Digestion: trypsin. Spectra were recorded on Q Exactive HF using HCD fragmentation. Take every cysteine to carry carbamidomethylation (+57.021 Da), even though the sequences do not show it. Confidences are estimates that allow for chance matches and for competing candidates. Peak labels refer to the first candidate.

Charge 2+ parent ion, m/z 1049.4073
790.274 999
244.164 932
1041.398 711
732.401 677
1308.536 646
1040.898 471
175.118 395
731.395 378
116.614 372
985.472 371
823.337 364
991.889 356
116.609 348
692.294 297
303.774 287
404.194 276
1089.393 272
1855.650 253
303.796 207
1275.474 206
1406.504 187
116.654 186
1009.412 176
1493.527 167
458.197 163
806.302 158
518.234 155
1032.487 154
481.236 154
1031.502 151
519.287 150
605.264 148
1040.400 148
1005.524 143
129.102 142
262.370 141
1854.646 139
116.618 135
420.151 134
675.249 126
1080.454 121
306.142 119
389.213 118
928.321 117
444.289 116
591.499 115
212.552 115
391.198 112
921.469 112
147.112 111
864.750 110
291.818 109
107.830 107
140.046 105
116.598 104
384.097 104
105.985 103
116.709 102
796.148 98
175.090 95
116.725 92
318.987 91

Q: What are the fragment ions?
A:
147.112 y1
244.164 y2
404.194 y3
518.234 y4
605.264 y5
692.294 y6
823.337 y7
1009.412 y8
1080.454 y9
1308.536 y11
991.889 y17++
458.197 b4
675.249 b6
790.274 b7
1089.393 b10
1275.474 b11
1406.504 b12
1493.527 b13
1854.646 b16
129.102 y1-H2O
806.302 y7-NH3
1040.400 precursor-H2O++
1040.898 precursor-NH3++
420.151 internal MSSN
1041.398 precursor-NH3++ M+1
1855.650 b16 M+1

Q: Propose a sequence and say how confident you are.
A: DRGECGN(+0.98)NNAWMSSNCPK - 0.99